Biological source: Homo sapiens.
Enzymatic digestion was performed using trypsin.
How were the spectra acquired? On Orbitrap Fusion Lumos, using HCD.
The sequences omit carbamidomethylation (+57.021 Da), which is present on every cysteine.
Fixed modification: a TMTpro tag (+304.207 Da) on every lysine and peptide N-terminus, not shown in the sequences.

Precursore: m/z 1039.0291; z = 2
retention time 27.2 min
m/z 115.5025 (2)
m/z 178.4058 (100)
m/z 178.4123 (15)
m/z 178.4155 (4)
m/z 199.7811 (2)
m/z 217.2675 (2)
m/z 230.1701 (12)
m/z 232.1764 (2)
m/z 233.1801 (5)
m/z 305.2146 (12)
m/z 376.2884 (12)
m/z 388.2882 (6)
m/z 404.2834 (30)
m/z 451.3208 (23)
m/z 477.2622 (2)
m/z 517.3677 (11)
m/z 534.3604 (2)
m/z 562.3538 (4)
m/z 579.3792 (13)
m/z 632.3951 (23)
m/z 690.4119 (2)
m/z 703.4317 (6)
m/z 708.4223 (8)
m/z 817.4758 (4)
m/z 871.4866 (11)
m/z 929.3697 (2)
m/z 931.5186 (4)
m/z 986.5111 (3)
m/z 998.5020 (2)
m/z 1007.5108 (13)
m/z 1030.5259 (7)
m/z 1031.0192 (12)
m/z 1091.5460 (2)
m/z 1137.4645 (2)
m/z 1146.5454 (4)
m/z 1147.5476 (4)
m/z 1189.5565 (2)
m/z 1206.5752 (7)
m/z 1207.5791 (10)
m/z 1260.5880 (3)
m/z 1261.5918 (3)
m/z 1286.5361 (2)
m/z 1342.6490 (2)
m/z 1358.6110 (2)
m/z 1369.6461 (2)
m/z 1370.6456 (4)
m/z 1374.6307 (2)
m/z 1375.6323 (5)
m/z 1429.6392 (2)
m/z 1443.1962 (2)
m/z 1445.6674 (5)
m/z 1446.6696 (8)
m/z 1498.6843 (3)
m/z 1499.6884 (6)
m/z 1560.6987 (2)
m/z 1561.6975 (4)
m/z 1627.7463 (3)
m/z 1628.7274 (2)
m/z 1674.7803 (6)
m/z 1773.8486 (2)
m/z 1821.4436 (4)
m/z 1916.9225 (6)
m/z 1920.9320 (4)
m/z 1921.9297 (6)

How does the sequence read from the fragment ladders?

The 2+ precursor ion, m/z 1039.0291, has neutral mass 2076.044 Da.

Starting from water plus a proton (19.018), the y series reads from the C-terminus:
y1 451.3208: +432.3030 = K(+304.21)
y2 579.3792: +128.0584 = Q
y3 708.4223: +129.0431 = E
y4 871.4866: +163.0643 = Y
y5 986.5111: +115.0245 = D
y6 1146.5454: +160.0343 = C(+57.02)
y7 1260.5880: +114.0426 = N
y8 1374.6307: +114.0427 = N
y9 1445.6674: +71.0367 = A
y10 1560.6987: +115.0313 = D
Gap from the last y ion to MH+: 516.35 = a gap consistent with L/I + V, after taking off the terminal +304.21

b ladder (N-terminus first), start = proton (1.007):
b1 404.2834: +403.2761 = V with the terminal +304.21
b2 517.3677: +113.0843 = L/I
b3 632.3951: +115.0274 = D
b4 703.4317: +71.0366 = A
b5 817.4758: +114.0441 = N
b6 931.5186: +114.0428 = N
b7 1091.5460: +160.0274 = C(+57.02)
b8 1206.5752: +115.0292 = D
b9 1369.6461: +163.0709 = Y
b10 1498.6843: +129.0382 = E
MH+ - H2O - last b ion: 560.36 = a gap consistent with K(+304.21) + Q

The matching peptide is VLDANNCDYEQK; 2076.044 Da is its calculated mass. Note that the steps do not separate L from I.

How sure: near certain
Matched peaks:
ion	m/z
y1 +K	451.3208
y2 +Q	579.3792
y3 +E	708.4223
y4 +Y	871.4866
y5 +D	986.5111
y6 +C	1146.5454
y7 +N	1260.5880
y8 +N	1374.6307
y9 +A	1445.6674
y10 +D	1560.6987
b1 +V	404.2834
b2 +L	517.3677
b3 +D	632.3951
b4 +A	703.4317
b5 +N	817.4758
b6 +N	931.5186
b7 +C	1091.5460
b8 +D	1206.5752
b9 +Y	1369.6461
b10 +E	1498.6843
y2-NH3	562.3538
y3-H2O	690.4119
b8-NH3	1189.5565
a1	376.2884
parent-NH3^2	1030.5259
tag ion	305.2146
parent-NH3^2 isotope	1031.0192
y6 isotope	1147.5476
b8 isotope	1207.5791
y7 isotope	1261.5918
y9 isotope	1446.6696